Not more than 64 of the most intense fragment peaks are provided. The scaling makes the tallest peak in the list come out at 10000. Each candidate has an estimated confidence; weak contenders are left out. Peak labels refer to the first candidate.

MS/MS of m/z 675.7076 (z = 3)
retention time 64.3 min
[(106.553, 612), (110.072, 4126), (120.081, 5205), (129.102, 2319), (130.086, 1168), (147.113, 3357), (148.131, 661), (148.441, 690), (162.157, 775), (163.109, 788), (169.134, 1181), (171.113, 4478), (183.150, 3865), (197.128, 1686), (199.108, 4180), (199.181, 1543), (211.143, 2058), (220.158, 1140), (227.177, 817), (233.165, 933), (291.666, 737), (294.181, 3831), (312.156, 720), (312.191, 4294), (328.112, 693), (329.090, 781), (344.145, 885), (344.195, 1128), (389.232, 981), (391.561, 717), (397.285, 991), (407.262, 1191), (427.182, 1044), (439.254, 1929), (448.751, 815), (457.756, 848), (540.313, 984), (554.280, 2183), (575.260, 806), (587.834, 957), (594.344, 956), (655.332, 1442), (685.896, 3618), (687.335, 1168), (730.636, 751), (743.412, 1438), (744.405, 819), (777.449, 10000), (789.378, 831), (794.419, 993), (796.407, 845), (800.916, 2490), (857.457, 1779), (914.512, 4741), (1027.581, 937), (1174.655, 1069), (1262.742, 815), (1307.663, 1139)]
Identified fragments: 777.449 (y7+), 120.081 (imm. F), 914.512 (y8+), 171.113 (a2+), 312.191 (b3+), 199.108 (b2+), 110.072 (imm. H), 183.150 (int. PL-CO), 294.181 (y2+), 685.896 (y12++), 147.113 (y1+), 800.916 (y14++), 129.102 (y1-H2O+), 554.280 (int. PLLDD), 211.143 (int. PL), 439.254 (int. PLLD), 857.457 (y15++), 197.128 (int. PV), 199.181 (int. LL-CO), 655.332 (b6+), 743.412 (y13++), 407.262 (y3+), 169.134 (int. PV-CO), 130.086 (y1-NH3+), 344.195 (int. PVF), 1174.655 (y10+), 427.182 (int. DDPV), 540.313 (b5+), 389.232 (y7++), 587.834 (y10++), 594.344 (int. PVFIH), 1027.581 (y9+), 344.145 (int. LDD), 457.756 (y8++), 227.177 (int. LL), 448.751 (y8-H2O++), 312.156 (int. DPV), 328.112 (int. DDP)
Candidate sequences:
1. TPLLDDPVFIHPSSVLFK (99%)
Monoisotopic mass: 2024.0983 Da
Share of listed intensity explained: 84%
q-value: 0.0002
Protein match: DEAH (Asp-Glu-Ala-His) box polypeptide 37 (Dhx37, Q6NZL1)
Residues: 950-967
Measured neutral mass: 2024.101 Da

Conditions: Organism(s): Mus musculus. Conditions of this sample: strain: E14 mouse embryonic stem cells; material: cell lysate; genotype: stable expression of human PADI4; extract: cyclic peptide pull-down. Digest: trypsin. Mass spectrometer Q Exactive, fragmentation HCD.